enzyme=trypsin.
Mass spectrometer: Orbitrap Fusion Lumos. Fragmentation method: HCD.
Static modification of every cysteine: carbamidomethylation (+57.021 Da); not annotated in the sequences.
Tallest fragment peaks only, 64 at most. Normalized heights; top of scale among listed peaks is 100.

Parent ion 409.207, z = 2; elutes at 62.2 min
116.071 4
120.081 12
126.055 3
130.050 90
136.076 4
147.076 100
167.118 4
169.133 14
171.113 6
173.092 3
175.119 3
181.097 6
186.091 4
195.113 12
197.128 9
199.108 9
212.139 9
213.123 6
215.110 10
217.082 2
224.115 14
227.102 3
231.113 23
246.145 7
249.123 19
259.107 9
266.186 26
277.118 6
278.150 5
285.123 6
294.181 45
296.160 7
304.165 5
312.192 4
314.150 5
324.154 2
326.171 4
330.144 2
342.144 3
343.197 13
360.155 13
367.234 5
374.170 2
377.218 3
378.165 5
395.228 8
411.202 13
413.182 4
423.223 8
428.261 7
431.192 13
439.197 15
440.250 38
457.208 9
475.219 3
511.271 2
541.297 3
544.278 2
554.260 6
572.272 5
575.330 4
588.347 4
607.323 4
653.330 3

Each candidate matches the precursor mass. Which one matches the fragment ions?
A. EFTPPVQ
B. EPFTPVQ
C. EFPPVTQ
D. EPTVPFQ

A, peptide EFTPPVQ. Matching the b and y ions to the spectrum gives 9 for A, 7 for B, 4 for C and 2 for D.

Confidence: very strong
Ions assigned:
mz,ion
147.076,y1
246.145,y2
343.197,y3
440.250,y4
541.297,y5
277.118,b2
378.165,b3
475.219,b4
572.272,b5
130.050,y1-NH3
326.171,y3-NH3
423.223,y4-NH3
259.107,b2-H2O
360.155,b3-H2O
457.208,b4-H2O
554.260,b5-H2O
653.330,b6-H2O
249.123,a2
544.278,a5
167.118,int. PP-CO
169.133,int. PV-CO
171.113,int. TP-CO
181.097,int. TP-H2O
195.113,int. PP
197.128,int. PV
199.108,int. TP
278.150,int. TPP-H2O
294.181,int. PPV
296.160,int. TPP
395.228,int. TPPV
120.081,imm(F)